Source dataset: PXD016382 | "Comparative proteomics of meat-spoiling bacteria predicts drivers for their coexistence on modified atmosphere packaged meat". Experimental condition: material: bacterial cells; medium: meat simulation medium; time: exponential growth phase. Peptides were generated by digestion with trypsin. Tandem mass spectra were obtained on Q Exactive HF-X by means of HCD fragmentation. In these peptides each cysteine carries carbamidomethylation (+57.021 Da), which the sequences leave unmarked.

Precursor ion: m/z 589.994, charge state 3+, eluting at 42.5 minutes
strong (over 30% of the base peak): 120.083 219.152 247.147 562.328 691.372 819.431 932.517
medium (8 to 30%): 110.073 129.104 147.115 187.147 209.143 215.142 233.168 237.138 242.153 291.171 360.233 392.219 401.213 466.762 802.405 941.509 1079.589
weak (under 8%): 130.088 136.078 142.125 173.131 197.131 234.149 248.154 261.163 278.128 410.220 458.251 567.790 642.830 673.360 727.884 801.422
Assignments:
147.115	y1
642.830	y11 2+
727.884	y13 2+
215.142	b2
130.088	y1-NH3
819.431	y15-NH3 2+
197.131	b2-H2O
802.405	b15-H2O 2+
187.147	a2
110.073	immonium H
Candidate peptides: {"LTVAVNNEGHQLMITK": "probable, 90%"}
Formula: C76H130N22O24S
Calculated monoisotopic mass: 1766.9349 Da
Cleavages seen: 4 of 15
From protein: Magnesium-transporting ATPase, P-type 1 (mgtA, A0A5F0MDN8)
Protein's organism: Carnobacterium divergens
Precursor neutral mass: 1766.960 Da
Residues the ladder does not order: L1-T2, A4-V5, N6-T15